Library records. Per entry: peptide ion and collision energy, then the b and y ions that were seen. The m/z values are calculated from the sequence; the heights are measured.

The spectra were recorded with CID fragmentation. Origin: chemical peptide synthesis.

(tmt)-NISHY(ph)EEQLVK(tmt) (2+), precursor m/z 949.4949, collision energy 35
344.213 <390> b(1)
376.276 <999> y(1)
457.297 <599> b(2)
475.344 <480> y(2)
527.234 <40> b(6)++
544.329 <360> b(3)
588.428 <270> y(3)
591.755 <60> b(7)++
609.304 <60> y(7)++
655.784 <240> b(8)++
677.834 <180> y(8)++
681.388 <380> b(4)
712.326 <70> b(9)++
716.487 <440> y(4)
721.350 <40> y(9)++
761.861 <70> b(10)++
777.892 <100> y(10)++
845.529 <340> y(5)
924.418 <260> b(5)
974.572 <200> y(6)
1053.460 <250> b(6)
1182.503 <370> b(7)
1217.602 <340> y(7)
1310.562 <280> b(8)
1354.661 <360> y(8)
1423.646 <529> b(9)
1441.693 <809> y(9)
1522.714 <869> b(10)
1554.777 <110> y(10)

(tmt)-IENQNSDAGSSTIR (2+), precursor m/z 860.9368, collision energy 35
343.254 <90> b(1)
472.297 <160> b(2)
476.283 <20> y(4)
563.315 <20> y(5)
586.340 <80> b(3)
620.336 <50> y(6)
691.373 <999> y(7)
714.398 <90> b(4)
806.400 <40> y(8)
828.441 <100> b(5)
893.432 <60> y(9)
915.473 <40> b(6)
1007.475 <90> y(10)
1030.500 <819> b(7)
1101.537 <80> b(8)
1135.534 <40> y(11)
1158.559 <40> b(9)
1245.591 <40> b(10)
1249.577 <180> y(12)
1332.623 <20> b(11)
1378.619 <180> y(13)
1433.671 <30> b(12)
1546.755 <70> b(13)

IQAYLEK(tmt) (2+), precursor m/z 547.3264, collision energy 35
242.150 <290> b(2)
313.187 <300> b(3)
376.276 <509> y(1)
391.237 <20> y(4)++
426.755 <50> y(5)++
476.250 <310> b(4)
490.784 <120> y(6)++
505.318 <839> y(2)
589.334 <310> b(5)
618.402 <589> y(3)
718.377 <210> b(6)
781.466 <509> y(4)
852.503 <999> y(5)

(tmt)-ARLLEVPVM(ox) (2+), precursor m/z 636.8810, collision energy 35
362.174 <333> y(3)
406.763 <250> b(5)++
456.297 <250> b(6)++
461.243 <83> y(4)
504.824 <500> b(7)++
554.358 <749> b(8)++
683.477 <42> b(4)
812.519 <375> b(5)
911.588 <999> b(6)
1107.709 <208> b(8)

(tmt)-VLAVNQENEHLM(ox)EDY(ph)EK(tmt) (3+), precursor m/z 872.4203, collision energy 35
329.239 <90> b(1)
376.276 <180> y(1)
442.323 <100> b(2)
505.318 <70> y(2)
513.360 <160> b(3)
570.230 <10> y(6)++
612.428 <160> b(4)
626.772 <30> y(7)++
682.362 <999> b(10)++
695.302 <230> y(8)++
726.471 <130> b(5)
738.904 <669> b(11)++
748.348 <400> y(3)
759.823 <50> y(9)++
812.422 <210> b(12)++
816.844 <140> y(10)++
854.530 <200> b(6)
863.375 <170> y(4)
876.943 <20> b(13)++
934.456 <350> b(14)++
983.572 <210> b(7)
992.418 <20> y(5)
1002.416 <80> y(13)++
1051.951 <40> y(14)++
1055.971 <70> b(15)++
1087.469 <40> y(15)++
1097.615 <150> b(8)
1120.493 <170> b(16)++
1139.453 <330> y(6)
1144.011 <160> y(16)++
1226.658 <400> b(9)
1252.537 <150> y(7)
1363.717 <40> b(10)
1389.596 <30> y(8)
1476.801 <20> b(11)

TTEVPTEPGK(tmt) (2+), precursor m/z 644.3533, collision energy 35
203.103 <20> b(2)
332.145 <140> b(3)
376.276 <20> y(1)
429.250 <320> y(6)++
431.214 <270> b(4)
433.297 <30> y(2)
478.784 <110> y(7)++
528.266 <10> b(5)
530.350 <829> y(3)
543.306 <30> y(8)++
629.314 <10> b(6)
659.393 <50> y(4)
758.357 <380> b(7)
760.440 <90> y(5)
857.493 <999> y(6)
956.561 <30> y(7)

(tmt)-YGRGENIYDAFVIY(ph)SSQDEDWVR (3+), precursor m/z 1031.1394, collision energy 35
332.192 <10> b(4)++
393.234 <20> b(1)
396.714 <40> b(5)++
450.255 <20> b(2)
453.735 <70> b(6)++
460.267 <170> y(3)
474.215 <70> y(7)++
510.277 <70> b(7)++
517.731 <20> y(8)++
561.247 <60> y(9)++
575.294 <70> y(4)
591.809 <100> b(8)++
606.356 <40> b(3)
649.322 <639> b(9)++
663.378 <20> b(4)
682.761 <40> y(10)++
684.841 <380> b(10)++
704.336 <210> y(5)
739.303 <70> y(11)++
758.375 <999> b(11)++
788.838 <80> y(12)++
792.420 <70> b(5)
807.909 <509> b(12)++
819.363 <140> y(6)
862.372 <60> y(13)++
864.451 <350> b(13)++
897.890 <70> y(14)++
906.463 <90> b(6)
947.422 <180> y(7)
955.404 <90> y(15)++
985.966 <250> b(14)++
1019.547 <30> b(7)
1034.454 <120> y(8)
1036.936 <60> y(16)++
1072.998 <80> b(16)++
1093.478 <40> y(17)++
1121.486 <290> y(9)
1137.027 <60> b(17)++
1150.499 <60> y(18)++
1182.610 <80> b(8)
1194.541 <140> b(18)++
1215.020 <50> y(19)++
1243.531 <50> y(20)++
1259.062 <60> b(19)++
1297.637 <160> b(9)
1316.576 <320> b(20)++
1321.582 <60> y(21)++
1350.092 <80> y(22)++
1364.516 <290> y(10)
1368.675 <160> b(10)
1409.615 <90> b(21)++
1459.150 <110> b(22)++
1477.599 <220> y(11)
1515.743 <90> b(11)
1576.668 <90> y(12)
1614.811 <60> b(12)
1723.736 <40> y(13)
1727.895 <20> b(13)
1794.773 <130> y(14)
1909.800 <20> y(15)

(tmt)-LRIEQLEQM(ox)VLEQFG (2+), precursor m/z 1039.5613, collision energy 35
620.367 <103> b(8)++
693.884 <172> b(9)++
741.482 <138> b(4)
743.418 <276> b(10)++
799.961 <310> b(11)++
864.482 <586> b(12)++
869.541 <103> b(5)
928.511 <999> b(13)++
967.455 <34> y(8)
982.625 <172> b(6)
1002.045 <620> b(14)++
1111.667 <207> b(7)
1239.726 <103> b(8)
1386.761 <34> b(9)
1485.830 <103> b(10)
1598.914 <69> b(11)
1727.956 <69> b(12)

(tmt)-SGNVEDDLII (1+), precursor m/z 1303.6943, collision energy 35
488.267 <40> b(3)
587.335 <60> b(4)
716.378 <110> b(5)
831.405 <390> b(6)
946.432 <759> b(7)
1059.516 <619> b(8)
1172.600 <999> b(9)

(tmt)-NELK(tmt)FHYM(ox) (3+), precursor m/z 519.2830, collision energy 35
166.053 <40> y(1)
329.117 <280> y(2)
466.175 <60> y(3)
472.302 <260> b(4)++
473.256 <70> b(2)
485.755 <30> y(5)++
542.297 <50> y(6)++
545.837 <430> b(5)++
586.340 <10> b(3)
613.244 <100> y(4)
614.366 <999> b(6)++
695.898 <190> b(7)++